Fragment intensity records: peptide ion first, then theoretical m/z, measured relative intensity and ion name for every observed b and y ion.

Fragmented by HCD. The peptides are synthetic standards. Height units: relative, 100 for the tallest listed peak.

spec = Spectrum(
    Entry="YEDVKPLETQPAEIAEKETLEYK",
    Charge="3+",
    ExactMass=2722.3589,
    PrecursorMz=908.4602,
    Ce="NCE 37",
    mzs=[147.113, 293.113, 310.176, 408.140, 423.224, 439.219, 507.209, 538.269, 552.303, 653.350, 760.896, 782.393, 845.440, 910.488, 974.483, 1039.531, 1045.039, 1075.531, 1110.568, 1203.589, 1223.652, 1352.694, 1423.731, 1520.784],
    intensities=[23, 49, 43, 100, 15, 6, 14, 4, 9, 17, 24, 12, 6, 19, 8, 21, 8, 11, 33, 19, 16, 11, 8, 40],
    annotation=["y1", "b2", "y2", "b3", "b7^2+", "y3", "b4", "b9^2+", "y4", "y5", "y13^2+", "y6", "b7", "y7", "b8", "y8", "y18^2+", "b9", "y9", "b10", "y10", "y11", "y12", "y13"]
)

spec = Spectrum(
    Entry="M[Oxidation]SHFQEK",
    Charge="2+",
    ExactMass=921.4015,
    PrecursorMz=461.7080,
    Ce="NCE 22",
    mzs=[147.113, 235.075, 276.155, 344.674, 372.134, 388.190, 404.214, 519.202, 551.282, 647.261, 688.341, 775.373, 776.303],
    intensities=[33, 33, 11, 100, 22, 11, 22, 11, 56, 22, 67, 22, 56],
    annotation=["y1", "b2", "y2", "y5^2+", "b3", "y6^2+", "y3", "b4", "y4", "b5", "y5", "y6", "b6"]
)

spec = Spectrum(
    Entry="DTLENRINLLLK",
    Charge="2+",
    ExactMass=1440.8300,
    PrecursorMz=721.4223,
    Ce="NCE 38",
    mzs=[147.113, 217.082, 260.197, 330.166, 365.180, 373.281, 421.722, 459.209, 478.743, 486.365, 492.322, 535.285, 556.843, 573.251, 600.408, 613.385, 663.909, 713.492, 729.353, 842.437, 869.593, 956.480, 983.636, 1069.564, 1112.679, 1182.648, 1225.763, 1295.732],
    intensities=[100, 32, 72, 6, 7, 16, 3, 5, 20, 5, 4, 18, 2, 2, 4, 3, 7, 2, 22, 18, 2, 84, 10, 89, 12, 67, 6, 14],
    annotation=["y1", "b2", "y2", "b3", "b6^2+", "y3", "b7^2+", "b4", "b8^2+", "y4", "y8^2+", "b9^2+", "y9^2+", "b5", "y5", "y10^2+", "y11^2+", "y6", "b6", "b7", "y7", "b8", "y8", "b9", "y9", "b10", "y10", "b11"]
)

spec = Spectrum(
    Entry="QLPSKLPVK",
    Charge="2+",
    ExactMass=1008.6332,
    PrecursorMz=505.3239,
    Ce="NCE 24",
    mzs=[147.113, 242.150, 343.234, 384.753, 441.295, 456.318, 671.445, 768.498, 863.535],
    intensities=[5, 32, 7, 28, 2, 3, 3, 100, 2],
    annotation=["y1", "b2", "y3", "y7^2+", "y8^2+", "y4", "y6", "y7", "b8"]
)

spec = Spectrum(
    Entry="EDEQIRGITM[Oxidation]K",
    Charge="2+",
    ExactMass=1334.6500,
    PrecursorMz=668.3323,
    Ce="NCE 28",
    mzs=[147.113, 294.148, 395.196, 546.298, 603.811, 941.469, 1042.516],
    intensities=[20, 40, 40, 100, 20, 40, 40],
    annotation=["y1", "y2", "y3", "y9^2+", "y10^2+", "b8", "b9"]
)

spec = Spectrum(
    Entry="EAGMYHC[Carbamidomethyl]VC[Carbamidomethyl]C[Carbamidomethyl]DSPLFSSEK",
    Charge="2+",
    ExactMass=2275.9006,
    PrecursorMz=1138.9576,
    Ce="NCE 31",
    mzs=[147.113, 258.108, 276.155, 363.187, 389.149, 450.219, 552.212, 597.288, 689.271, 710.372, 735.749, 784.275, 807.425, 840.817, 849.302, 863.355, 894.457, 944.887, 948.370, 1009.484, 1010.407, 1038.918, 1074.436, 1108.401, 1169.514, 1268.432, 1329.545, 1383.458, 1428.613, 1470.490, 1567.543, 1588.644, 1680.627, 1725.703, 1827.696, 1888.766],
    intensities=[28, 24, 18, 53, 16, 100, 9, 77, 54, 9, 14, 10, 73, 5, 38, 65, 66, 16, 33, 14, 8, 25, 10, 17, 18, 6, 51, 30, 32, 37, 4, 55, 18, 20, 10, 4],
    annotation=["y1", "b3", "y2", "y3", "b4", "y4", "b5", "y5", "b6", "y6", "b12^2+", "b13^2+", "y7", "b14^2+", "b7", "y14^2+", "y8", "y15^2+", "b8", "y9", "y16^2+", "y17^2+", "y18^2+", "b9", "y10", "b10", "y11", "b11", "y12", "b12", "b13", "y13", "b14", "y14", "b15", "y15"]
)

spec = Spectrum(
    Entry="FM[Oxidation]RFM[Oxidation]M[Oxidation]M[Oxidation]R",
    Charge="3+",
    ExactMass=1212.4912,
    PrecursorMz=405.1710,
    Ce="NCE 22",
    mzs=[175.119, 226.110, 295.111, 299.644, 322.154, 373.162, 451.212, 460.201, 469.190, 533.719, 616.225, 763.294],
    intensities=[2, 6, 6, 2, 4, 9, 2, 55, 9, 100, 4, 1],
    annotation=["y1", "b3^2+", "b2", "b4^2+", "y2", "b5^2+", "b3", "y6^2+", "y3", "y7^2+", "y4", "y5"]
)

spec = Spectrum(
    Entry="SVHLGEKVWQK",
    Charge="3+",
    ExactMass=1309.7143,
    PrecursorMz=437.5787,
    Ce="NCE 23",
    mzs=[147.113, 187.108, 275.171, 280.663, 324.167, 344.711, 376.208, 425.743, 437.251, 437.743, 461.251, 494.285, 560.319, 562.814, 582.812, 612.348, 623.315, 688.414, 751.410, 874.478],
    intensities=[5, 12, 2, 6, 11, 3, 11, 7, 32, 29, 14, 21, 8, 100, 2, 2, 6, 2, 5, 3],
    annotation=["y1", "b2", "y2", "y4^2+", "b3", "y5^2+", "b7^2+", "b8^2+", "b4", "y7^2+", "y3", "y8^2+", "y4", "y9^2+", "b10^2+", "y10^2+", "b6", "y5", "b7", "y7"]
)

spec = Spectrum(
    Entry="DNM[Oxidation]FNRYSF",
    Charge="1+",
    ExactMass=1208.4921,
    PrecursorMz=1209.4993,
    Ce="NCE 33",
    mzs=[230.077, 377.113, 416.182, 524.181, 572.283, 686.326, 794.325, 833.394, 980.429, 1044.420, 1094.472],
    intensities=[50, 75, 17, 17, 42, 42, 33, 92, 42, 8, 100],
    annotation=["b2", "b3", "y3", "b4", "y4", "y5", "b6", "y6", "y7", "b8", "y8"]
)